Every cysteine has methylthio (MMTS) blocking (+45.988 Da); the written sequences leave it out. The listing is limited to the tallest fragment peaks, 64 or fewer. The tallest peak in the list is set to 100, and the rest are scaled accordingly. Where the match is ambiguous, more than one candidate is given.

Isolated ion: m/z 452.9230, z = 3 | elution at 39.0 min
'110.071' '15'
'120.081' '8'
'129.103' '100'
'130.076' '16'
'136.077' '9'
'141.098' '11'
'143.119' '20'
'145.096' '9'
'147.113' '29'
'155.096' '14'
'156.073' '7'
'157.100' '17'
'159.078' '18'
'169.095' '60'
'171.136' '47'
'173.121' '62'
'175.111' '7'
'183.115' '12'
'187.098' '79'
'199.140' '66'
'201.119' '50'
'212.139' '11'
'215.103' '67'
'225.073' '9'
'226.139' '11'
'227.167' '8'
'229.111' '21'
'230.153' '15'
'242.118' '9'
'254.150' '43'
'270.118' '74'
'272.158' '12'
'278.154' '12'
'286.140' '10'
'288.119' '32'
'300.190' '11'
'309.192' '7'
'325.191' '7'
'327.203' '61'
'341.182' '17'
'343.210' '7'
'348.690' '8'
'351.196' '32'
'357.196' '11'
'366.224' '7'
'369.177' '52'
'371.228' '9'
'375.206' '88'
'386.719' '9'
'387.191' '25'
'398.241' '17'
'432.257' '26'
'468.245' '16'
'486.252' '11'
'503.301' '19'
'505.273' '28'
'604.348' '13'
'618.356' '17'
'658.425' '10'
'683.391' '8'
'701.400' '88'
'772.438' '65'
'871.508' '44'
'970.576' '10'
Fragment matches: 147.113 [y1+ +K], 278.154 [y2+ +M], 375.206 [y3+ +P], 503.301 [y4+ +K], 604.348 [y5+ +T], 701.400 [y6+ +P], 772.438 [y7+ +A], 386.719 [y7++], 871.508 [y8+ +V], 970.576 [y9+ +V], 215.103 [b2+ +VD], 286.140 [b3+ +A], 387.191 [b4+ +T], 486.252 [b5+ +V], 129.103 [y1-H2O+], 357.196 [y3-H2O+], 683.391 [y6-H2O+], 369.177 [b4-H2O+], 468.245 [b5-H2O+], 254.150 [internal ATV-H2O], 272.158 [internal ATV], 288.119 [internal DAT], 300.190 [internal TVV], 309.192 [internal PTK-H2O], 327.203 [internal PTK], 371.228 [internal ATVV], 398.241 [internal APTK]
Candidate sequences:
* VDATVVAPTKPMK (99%)
Modified residues: none; Molecular formula: C60H105N15O18S; Precursor mass error: -0.8 ppm; Intensity explained: 51%; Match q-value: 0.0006; Protein: RRM domain-containing protein (KY290_015774, A0ABQ7VVB5); Protein positions: 12-24

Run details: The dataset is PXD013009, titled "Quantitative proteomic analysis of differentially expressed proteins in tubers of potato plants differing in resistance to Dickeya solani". The sample derives from Solanum tuberosum. Sample conditions: material: tuber tissue. Digestion of the proteins employed trypsin. Instrument: Q Exactive.